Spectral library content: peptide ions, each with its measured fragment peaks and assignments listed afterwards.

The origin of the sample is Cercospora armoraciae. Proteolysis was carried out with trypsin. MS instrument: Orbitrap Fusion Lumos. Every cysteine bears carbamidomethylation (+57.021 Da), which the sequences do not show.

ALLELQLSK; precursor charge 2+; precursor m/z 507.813
110.071[7] | 120.081[12] | 129.102[11] y1-18 | 147.113[10] y1 | 157.133[100] a2 |
173.350[8] | 175.118[12] | 185.129[53] b2 | 199.180[12] | 201.603[9] |
215.140[23] internal LE-28 | 222.549[9] | 234.145[10] y2 | 242.150[18] internal LQ | 243.134[55] internal LE |
312.698[10] | 342.884[13] | 347.227[17] y3 | 353.180[16] | 356.221[11] internal LLE |
392.861[15] | 396.304[12] | 438.840[23] | 443.655[11] | 458.268[18] |
460.816[70] | 588.372[49] y5 | 717.415[48] y6 | 741.617[22] | 742.728[63] |
830.494[50] y7
Estimated probability: 99%